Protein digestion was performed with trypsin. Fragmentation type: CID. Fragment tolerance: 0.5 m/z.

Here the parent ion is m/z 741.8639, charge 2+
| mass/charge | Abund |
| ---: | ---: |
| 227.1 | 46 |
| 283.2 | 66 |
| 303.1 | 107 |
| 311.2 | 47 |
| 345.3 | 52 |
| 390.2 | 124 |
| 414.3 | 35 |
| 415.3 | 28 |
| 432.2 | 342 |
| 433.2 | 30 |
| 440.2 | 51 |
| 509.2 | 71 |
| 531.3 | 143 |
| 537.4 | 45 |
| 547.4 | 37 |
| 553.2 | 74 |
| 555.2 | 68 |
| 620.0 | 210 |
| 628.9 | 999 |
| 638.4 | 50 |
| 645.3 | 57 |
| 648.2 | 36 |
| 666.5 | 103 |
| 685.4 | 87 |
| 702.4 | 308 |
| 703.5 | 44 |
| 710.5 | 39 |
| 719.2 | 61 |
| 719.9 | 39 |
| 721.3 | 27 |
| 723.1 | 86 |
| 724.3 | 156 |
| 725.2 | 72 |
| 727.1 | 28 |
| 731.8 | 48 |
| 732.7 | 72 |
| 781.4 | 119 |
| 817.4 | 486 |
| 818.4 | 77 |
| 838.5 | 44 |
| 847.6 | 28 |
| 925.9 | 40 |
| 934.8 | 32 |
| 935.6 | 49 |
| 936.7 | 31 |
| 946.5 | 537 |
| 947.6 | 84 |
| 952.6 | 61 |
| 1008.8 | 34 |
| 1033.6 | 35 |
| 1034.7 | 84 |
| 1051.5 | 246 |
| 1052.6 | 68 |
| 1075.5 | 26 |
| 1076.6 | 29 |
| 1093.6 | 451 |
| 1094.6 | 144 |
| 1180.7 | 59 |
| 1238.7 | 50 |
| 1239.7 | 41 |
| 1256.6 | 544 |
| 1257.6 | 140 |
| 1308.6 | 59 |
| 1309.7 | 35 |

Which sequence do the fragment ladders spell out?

Taking the precursor at m/z 741.8639 with its charge of 2+, we get a neutral mass of 1481.713 Da.

y series, read from the C-terminus, beginning at water plus a proton (19.018):
y2 303.1: +284.1 = a gap that could be F + H, or H + M(+15.99), or K/Q + R
y3 432.2: +129.1 = E
y4 531.3: +99.1 = V
y5 645.3: +114.0 = N
y6 702.4: +57.1 = G
y7 817.4: +115.0 = D
y8 946.5: +129.1 = E
y9 1093.6: +147.1 = F
y10 1256.6: +163.0 = Y
Gap between the last y ion and the whole peptide (MH+): 226.1 = a gap that could be E + P, or L/I + L/I

b series (read from the N-terminus; start 1.007, a proton):
b2 227.1: +226.1 = a gap that could be E + P, or L/I + L/I
b3 390.2: +163.1 = Y
b4 537.4: +147.2 = F
b5 666.5: +129.1 = E
b6 781.4: +114.9 = D
b7 838.5: +57.1 = G
b8 952.6: +114.1 = N
b9 1051.5: +98.9 = V
b10 1180.7: +129.2 = E
b11 1308.6: +127.9 = K/Q
From the final b ion to the whole peptide (MH+ minus water): 156.1 = R

Reading, N- to C-terminus: <226.1>YFEDGNVE(K/Q)R (unresolved stretches are given as masses).

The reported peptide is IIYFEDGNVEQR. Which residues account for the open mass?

II accounts for the 226.1 gap (calc. 226.168).
Whole peptide: calculated 1481.715 Da, measured 1481.713.

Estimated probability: 0.99
Marked peaks: {"227.1": "b2", "303.1": "y2", "390.2": "b3", "414.3": "y3-H2O", "432.2": "y3", "433.2": "y3 isotope", "531.3": "y4", "537.4": "b4", "547.4": "y9^2+", "620.0": "y10-H2O^2+", "628.9": "y10^2+", "638.4": "a5", "645.3": "y5", "666.5": "b5", "685.4": "y6-NH3 or y11^2+", "702.4": "y6", "703.5": "y6 isotope", "781.4": "b6", "817.4": "y7", "818.4": "y7 isotope", "838.5": "b7", "935.6": "b8-NH3", "936.7": "b8-NH3 isotope", "946.5": "y8", "947.6": "y8 isotope", "952.6": "b8", "1033.6": "b9-H2O", "1034.7": "b9-NH3", "1051.5": "b9", "1052.6": "b9 isotope", "1075.5": "y9-H2O", "1093.6": "y9", "1094.6": "y9 isotope", "1180.7": "b10", "1238.7": "y10-H2O", "1239.7": "y10-H2O isotope", "1256.6": "y10", "1257.6": "y10 isotope", "1308.6": "b11", "1309.7": "b11 isotope"}